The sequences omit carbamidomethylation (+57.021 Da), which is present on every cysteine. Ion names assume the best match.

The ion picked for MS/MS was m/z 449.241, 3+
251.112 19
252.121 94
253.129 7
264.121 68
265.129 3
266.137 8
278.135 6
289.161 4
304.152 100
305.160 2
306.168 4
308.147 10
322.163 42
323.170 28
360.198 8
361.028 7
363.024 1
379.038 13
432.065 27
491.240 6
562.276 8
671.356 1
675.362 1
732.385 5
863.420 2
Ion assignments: 289.161 (y3 +GGR), 360.198 (y4 +A), 491.240 (y5 +M), 562.276 (y6 +A), 675.362 (y7 +I), 732.385 (y8 +G), 863.420 (y9 +M), 671.356 (b8)
Sequence: GIIGAAMGIAMAGGR [0.90]
Elemental formula: C56H100N18O16S2
Monoisotopic mass: 1344.7006 Da
Explained intensity: 7%
Bond coverage: 7 of 14
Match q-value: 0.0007
Neutral mass: 1344.701 Da
Residues the ladder does not order: G1-A6, G13-R15

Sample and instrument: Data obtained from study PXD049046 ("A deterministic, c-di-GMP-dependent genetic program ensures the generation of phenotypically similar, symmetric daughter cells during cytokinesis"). The sample was taken from Myxococcus xanthus. Sample conditions: material: cells; treatment: biotin 100 µM and cephalexin 35 µg/ml; time: 4 h; medium: 1% CTT liquid medium; extract: streptavidin enrichment of biotinylated proteins, on-bead tryptic digest. For digestion, trypsin was used. Mass spectrometer: Orbitrap Exploris 480. Fragmentation method: HCD.